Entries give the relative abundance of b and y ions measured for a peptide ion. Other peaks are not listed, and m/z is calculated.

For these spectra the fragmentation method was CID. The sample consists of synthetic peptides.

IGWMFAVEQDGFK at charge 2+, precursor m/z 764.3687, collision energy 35
294.181 <3> [y_2+]
351.203 <10> [y_3+]
357.192 <20> [b_3+]
466.230 <17> [y_4+]
488.233 <13> [b_4+]
520.756 <1> [y_9++]
586.276 <3> [y_10++]
594.288 <32> [y_5+]
635.301 <30> [b_5+]
679.316 <26> [y_11++]
706.338 <37> [b_6+]
707.827 <20> [y_12++]
723.331 <88> [y_6+]
805.407 <36> [b_7+]
822.399 <68> [y_7+]
893.436 <100> [y_8+]
934.449 <17> [b_8+]
1040.505 <98> [y_9+]
1062.508 <10> [b_9+]
1171.545 <37> [y_10+]
1177.535 <11> [b_10+]
1234.556 <3> [b_11+]
1357.625 <1> [y_11+]
1381.625 <9> [b_12+]
1414.646 <4> [y_12+]

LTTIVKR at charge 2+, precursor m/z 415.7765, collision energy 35
175.119 <15> [y_1+]
215.139 <28> [b_2+]
258.187 <3> [y_4++]
303.214 <12> [y_2+]
308.711 <94> [y_5++]
316.187 <3> [b_3+]
328.721 <2> [b_6++]
359.235 <58> [y_6++]
402.282 <49> [y_3+]
429.271 <3> [b_4+]
515.366 <35> [y_4+]
528.339 <3> [b_5+]
616.414 <100> [y_5+]
656.434 <2> [b_6+]
717.462 <12> [y_6+]

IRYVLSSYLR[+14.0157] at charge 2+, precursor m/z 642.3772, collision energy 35
189.135 <8> [y_1+]
270.192 <14> [b_2+]
302.219 <3> [y_2+]
320.177 <3> [y_5++]
366.724 <1> [b_6++]
426.253 <2> [y_7++]
433.256 <5> [b_3+]
465.282 <5> [y_3+]
491.771 <2> [b_8++]
532.324 <7> [b_4+]
548.313 <2> [b_9++]
552.314 <12> [y_4+]
585.835 <18> [y_9++]
645.408 <1> [b_5+]
732.440 <4> [b_6+]
752.430 <45> [y_6+]
819.472 <11> [b_7+]
851.499 <35> [y_7+]
982.536 <37> [b_8+]
1014.562 <100> [y_8+]
1095.620 <60> [b_9+]

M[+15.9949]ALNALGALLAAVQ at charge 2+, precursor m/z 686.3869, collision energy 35
246.145 <18> [y_2+]
317.182 <14> [y_3+]
332.164 <5> [b_3+]
388.219 <23> [y_4+]
446.207 <9> [b_4+]
501.303 <41> [y_5+]
517.244 <27> [b_5+]
614.387 <68> [y_6+]
630.328 <59> [b_6+]
742.446 <50> [y_8+]
758.387 <68> [b_8+]
855.530 <27> [y_9+]
871.471 <73> [b_9+]
926.567 <9> [y_10+]
984.555 <82> [b_10+]
1040.610 <9> [y_11+]
1055.592 <64> [b_11+]
1126.629 <68> [b_12+]
1225.697 <100> [b_13+]

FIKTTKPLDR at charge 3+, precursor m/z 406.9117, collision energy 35
175.119 <23> [y_1+]
245.655 <2> [b_4++]
250.645 <95> [y_4++]
261.160 <13> [b_2+]
290.146 <9> [y_2+]
296.179 <2> [b_5++]
314.692 <11> [y_5++]
360.226 <46> [b_6++]
365.216 <4> [y_6++]
389.255 <14> [b_3+]
415.740 <14> [y_7++]
465.295 <1> [b_8++]
479.788 <94> [y_8++]
490.302 <6> [b_4+]
500.283 <100> [y_4+]
522.808 <6> [b_9++]
536.330 <24> [y_9++]
591.350 <8> [b_5+]
628.378 <4> [y_5+]
719.445 <12> [b_6+]
729.425 <3> [y_6+]
830.473 <4> [y_7+]

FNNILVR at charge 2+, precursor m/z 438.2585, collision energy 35
175.119 <23> [y_1+]
262.119 <56> [b_2+]
274.187 <27> [y_2+]
307.703 <4> [y_5++]
364.724 <3> [y_6++]
376.162 <16> [b_3+]
387.271 <98> [y_3+]
489.246 <25> [b_4+]
500.355 <41> [y_4+]
602.330 <5> [b_5+]
614.398 <100> [y_5+]
701.398 <9> [b_6+]
728.441 <16> [y_6+]

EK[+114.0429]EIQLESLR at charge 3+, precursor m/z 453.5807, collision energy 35
175.119 <7> [y_1+]
186.598 <2> [b_2++]
252.642 <6> [y_4++]
288.203 <8> [y_2+]
307.661 <4> [b_4++]
309.184 <33> [y_5++]
372.188 <35> [b_2+]
373.214 <19> [y_6++]
375.235 <52> [y_3+]
428.232 <27> [b_6++]
429.756 <9> [y_7++]
492.753 <18> [b_7++]
494.277 <2> [y_8++]
501.230 <2> [b_3+]
504.278 <87> [y_4+]
536.269 <4> [b_8++]
614.314 <6> [b_4+]
615.346 <2> [y_9++]
617.362 <100> [y_5+]
742.373 <12> [b_5+]
745.420 <2> [y_6+]
855.457 <2> [b_6+]

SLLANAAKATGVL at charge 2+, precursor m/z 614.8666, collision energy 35
201.123 <2> [b_2+]
231.170 <2> [y_2+]
288.192 <6> [y_3+]
314.207 <6> [b_3+]
385.245 <6> [b_4+]
389.239 <4> [y_4+]
458.267 <2> [y_10++]
460.277 <4> [y_5+]
471.274 <2> [b_10++]
499.287 <14> [b_5+]
514.809 <7> [y_11++]
549.319 <100> [b_12++]
570.325 <11> [b_6+]
571.351 <6> [y_12++]
588.372 <8> [y_6+]
641.362 <5> [b_7+]
659.409 <16> [y_7+]
730.446 <7> [y_8+]
769.457 <5> [b_8+]
840.494 <9> [b_9+]
844.489 <13> [y_9+]
915.526 <9> [y_10+]
941.541 <29> [b_10+]
998.563 <20> [b_11+]
1028.610 <3> [y_11+]
1097.631 <6> [b_12+]